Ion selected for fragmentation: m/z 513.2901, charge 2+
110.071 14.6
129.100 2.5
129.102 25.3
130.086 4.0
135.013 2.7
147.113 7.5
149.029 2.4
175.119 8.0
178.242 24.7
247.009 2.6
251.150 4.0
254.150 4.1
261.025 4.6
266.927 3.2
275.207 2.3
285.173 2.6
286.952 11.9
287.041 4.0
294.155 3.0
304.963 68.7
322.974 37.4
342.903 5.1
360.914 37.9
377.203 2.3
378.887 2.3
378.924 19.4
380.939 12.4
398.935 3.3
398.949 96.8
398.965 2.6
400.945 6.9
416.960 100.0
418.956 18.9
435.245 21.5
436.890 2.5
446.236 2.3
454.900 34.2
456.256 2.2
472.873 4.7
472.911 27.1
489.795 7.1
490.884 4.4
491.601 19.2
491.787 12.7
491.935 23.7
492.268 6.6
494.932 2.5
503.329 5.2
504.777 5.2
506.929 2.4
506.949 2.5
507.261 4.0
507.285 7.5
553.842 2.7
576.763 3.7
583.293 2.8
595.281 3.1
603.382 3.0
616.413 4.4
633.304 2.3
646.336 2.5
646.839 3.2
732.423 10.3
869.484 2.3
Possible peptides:
1) [+43.0058]-IHETNLKK (prob. 40%)
Peaks accounted for: 147.113 y1 | 275.207 y2 | 603.382 y5 | 732.423 y6 | 869.484 y7 | 435.245 y7²⁺ | 294.155 b2 | 130.086 y1-NH3 | 129.102 a1 | 504.777 precursor-NH3²⁺ | 110.071 immonium H

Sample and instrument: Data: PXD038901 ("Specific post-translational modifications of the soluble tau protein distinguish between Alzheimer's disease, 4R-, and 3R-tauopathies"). The origin of the sample is Homo sapiens. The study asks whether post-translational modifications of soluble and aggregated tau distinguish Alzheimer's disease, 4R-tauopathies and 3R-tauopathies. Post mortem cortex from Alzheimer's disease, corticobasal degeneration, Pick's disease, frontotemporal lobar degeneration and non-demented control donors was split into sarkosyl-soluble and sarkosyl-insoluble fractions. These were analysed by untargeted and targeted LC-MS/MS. Proteolysis was carried out with trypsin. Instrument: Orbitrap Fusion Lumos (fragmentation by HCD).